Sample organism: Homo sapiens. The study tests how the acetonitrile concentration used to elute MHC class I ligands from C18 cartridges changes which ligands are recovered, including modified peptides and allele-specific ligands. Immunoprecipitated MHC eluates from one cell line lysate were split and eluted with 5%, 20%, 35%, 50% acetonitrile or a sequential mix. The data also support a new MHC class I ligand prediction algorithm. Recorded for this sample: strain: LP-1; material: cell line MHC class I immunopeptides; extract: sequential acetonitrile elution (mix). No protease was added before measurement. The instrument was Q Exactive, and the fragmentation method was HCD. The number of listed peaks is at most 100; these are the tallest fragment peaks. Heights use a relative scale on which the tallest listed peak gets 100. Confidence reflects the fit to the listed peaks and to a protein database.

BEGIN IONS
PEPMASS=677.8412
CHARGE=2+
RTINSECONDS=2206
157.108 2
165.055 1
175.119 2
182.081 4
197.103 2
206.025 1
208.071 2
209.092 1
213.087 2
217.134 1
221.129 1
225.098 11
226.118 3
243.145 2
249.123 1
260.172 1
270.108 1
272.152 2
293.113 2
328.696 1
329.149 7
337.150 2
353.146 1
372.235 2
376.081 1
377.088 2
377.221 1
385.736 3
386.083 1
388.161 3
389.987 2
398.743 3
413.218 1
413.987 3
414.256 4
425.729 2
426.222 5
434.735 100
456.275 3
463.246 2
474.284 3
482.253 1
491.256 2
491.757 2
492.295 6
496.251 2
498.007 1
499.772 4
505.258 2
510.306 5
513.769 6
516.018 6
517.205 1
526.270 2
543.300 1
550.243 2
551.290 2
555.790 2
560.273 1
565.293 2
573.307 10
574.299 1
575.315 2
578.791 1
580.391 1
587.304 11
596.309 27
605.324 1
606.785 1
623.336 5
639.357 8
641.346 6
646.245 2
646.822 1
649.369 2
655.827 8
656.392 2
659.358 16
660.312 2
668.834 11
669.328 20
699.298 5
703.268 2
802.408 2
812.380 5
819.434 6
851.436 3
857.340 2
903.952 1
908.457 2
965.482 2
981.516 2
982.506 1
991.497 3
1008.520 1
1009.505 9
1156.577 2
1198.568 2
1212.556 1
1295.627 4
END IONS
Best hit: RTRELPDGTFY 99%
Calculated monoisotopic mass: 1353.6677 Da
Cleavages seen: 9 of 10
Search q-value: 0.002
Source protein: Endoribonuclease Dicer (DICER1, Q9UPY3)
Species: Homo sapiens
Stretches of unproven order: T2-R3
Peak identities: 182.081 -> y1 +Y | 329.149 -> y2 +F | 699.298 -> y6 | 812.380 -> y7 +L | 1198.568 -> y10 +TRE | 414.256 -> b3 +RTR | 543.300 -> b4 +E | 328.696 -> b5^2 +L | 377.221 -> b6^2 +P | 434.735 -> b7^2 +D | 463.246 -> b8^2 +G | 513.769 -> b9^2 +T | 587.304 -> b10^2 +F | 526.270 -> b4-NH3 | 639.357 -> b5-NH3 | 851.436 -> b7-NH3 | 425.729 -> b7-H2O^2 | 426.222 -> b7-NH3^2 | 908.457 -> b8-NH3 | 1008.520 -> b9-H2O | 1009.505 -> b9-NH3 | 505.258 -> b9-NH3^2 | 1156.577 -> b10-NH3 | 578.791 -> b10-NH3^2 | 668.834 -> p-H2O^2 | 669.328 -> p-NH3^2 | 213.087 -> internal PD | 221.129 -> internal TF-CO | 249.123 -> internal TF | 270.108 -> internal PDG